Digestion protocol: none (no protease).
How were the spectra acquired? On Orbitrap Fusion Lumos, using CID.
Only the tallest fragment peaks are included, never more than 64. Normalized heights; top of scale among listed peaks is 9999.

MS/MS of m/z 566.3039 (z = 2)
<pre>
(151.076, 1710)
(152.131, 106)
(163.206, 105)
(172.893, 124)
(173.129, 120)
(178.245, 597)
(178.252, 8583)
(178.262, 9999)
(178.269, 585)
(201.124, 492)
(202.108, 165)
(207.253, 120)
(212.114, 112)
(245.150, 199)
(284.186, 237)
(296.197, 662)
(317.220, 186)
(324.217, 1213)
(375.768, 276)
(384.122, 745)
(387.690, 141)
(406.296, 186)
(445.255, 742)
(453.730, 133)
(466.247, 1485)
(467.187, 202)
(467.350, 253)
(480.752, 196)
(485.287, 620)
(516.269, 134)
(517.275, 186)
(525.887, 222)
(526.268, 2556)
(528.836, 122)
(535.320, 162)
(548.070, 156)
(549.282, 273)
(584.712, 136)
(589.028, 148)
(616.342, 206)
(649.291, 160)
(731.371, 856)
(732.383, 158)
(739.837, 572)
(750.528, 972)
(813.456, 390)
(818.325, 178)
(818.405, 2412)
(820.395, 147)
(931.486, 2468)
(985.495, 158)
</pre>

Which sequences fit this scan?
VTISDNANAVK
Certainty: 99%
Other candidates: none

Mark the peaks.
317.220 → y3
616.342 → y6
731.371 → y7
818.405 → y8
931.486 → y9
466.247 → y9++
201.124 → b2
516.269 → b5
985.495 → b10
296.197 → b3-H2O
173.129 → a2

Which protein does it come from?
Protein 4.1 (EPB41, P11171), residues 737 to 747.

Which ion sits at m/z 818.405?
For m/z 818.405, the assignment is y8: the last 8 residues (SDNANAVK), charge 1+.